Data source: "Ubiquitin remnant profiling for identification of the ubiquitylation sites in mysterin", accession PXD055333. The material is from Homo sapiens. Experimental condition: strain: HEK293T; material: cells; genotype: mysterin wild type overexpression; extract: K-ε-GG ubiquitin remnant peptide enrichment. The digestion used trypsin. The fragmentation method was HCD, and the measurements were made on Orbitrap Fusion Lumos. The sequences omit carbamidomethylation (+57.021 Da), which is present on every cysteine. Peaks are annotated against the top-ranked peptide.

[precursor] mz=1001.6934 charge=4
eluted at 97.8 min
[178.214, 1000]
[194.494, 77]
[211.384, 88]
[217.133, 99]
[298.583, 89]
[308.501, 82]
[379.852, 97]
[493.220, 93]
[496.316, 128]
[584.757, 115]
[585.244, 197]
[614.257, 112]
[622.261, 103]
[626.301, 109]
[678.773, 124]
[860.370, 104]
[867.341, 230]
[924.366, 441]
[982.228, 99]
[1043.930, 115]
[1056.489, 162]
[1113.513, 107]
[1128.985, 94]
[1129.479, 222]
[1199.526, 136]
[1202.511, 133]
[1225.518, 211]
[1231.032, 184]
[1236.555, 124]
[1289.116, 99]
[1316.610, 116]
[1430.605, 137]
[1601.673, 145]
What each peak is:
  493.220 y4
  622.261 y5 +E
  867.341 y8 +GGM
  924.366 y9 +G
  584.757 y11++ +PF
  1225.518 y12 +G
  1043.930 y19++
  1128.985 y21++ +GI
  1202.511 y22++ +F
  1231.032 y23++ +G
  1056.489 b12
  1113.513 b13 +G
  1430.605 b16 +MEG
  860.370 y9-CH4SO
  626.301 b7-NH3
  1316.610 b27-H2O++
  1129.479 y21++ 13C
Potential peptides: {"GIGMGNIGPAGMGMEGIGFGINK(+114.04)MGGMEGPFGGGMENM(+15.99)GR": "90%"}
Calculated mass: 4002.7436 Da; Error: +0.2 ppm; Bonds covered: 13 of 39; Protein: Heterogeneous nuclear ribonucleoprotein M (HNRNPM, P52272); Protein's organism: Homo sapiens